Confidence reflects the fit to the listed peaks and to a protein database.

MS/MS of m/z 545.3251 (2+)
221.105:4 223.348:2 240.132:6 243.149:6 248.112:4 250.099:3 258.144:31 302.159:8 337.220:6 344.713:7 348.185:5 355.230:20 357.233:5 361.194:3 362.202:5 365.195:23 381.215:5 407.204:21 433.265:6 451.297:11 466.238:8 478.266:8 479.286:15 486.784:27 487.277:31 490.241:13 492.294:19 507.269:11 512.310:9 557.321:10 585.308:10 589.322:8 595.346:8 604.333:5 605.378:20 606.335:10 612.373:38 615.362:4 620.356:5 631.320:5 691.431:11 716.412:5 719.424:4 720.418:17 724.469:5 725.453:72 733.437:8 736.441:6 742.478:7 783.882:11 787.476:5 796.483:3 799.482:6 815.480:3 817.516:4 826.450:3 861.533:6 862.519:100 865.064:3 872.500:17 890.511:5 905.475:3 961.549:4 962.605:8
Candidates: {"VQHIQLLQ[-17.0265]K": 0.70}
What each peak is: [(258.144, "y2"), (612.373, "y5"), (725.453, "y6"), (862.519, "y7"), (365.195, "b3"), (606.335, "b5"), (719.424, "b6"), (595.346, "y5-NH3"), (487.277, "y8-NH3^2+"), (815.480, "b7-NH3"), (691.431, "a6"), (492.294, "int(HIQL)"), (507.269, "int(QHIQ)")]

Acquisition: The sample is from Homo sapiens. The sample was digested using trypsin. Data acquired on timsTOF Pro. Multiply charged fragments may be listed at their singly charged m/z, since the data were charge-deconvoluted.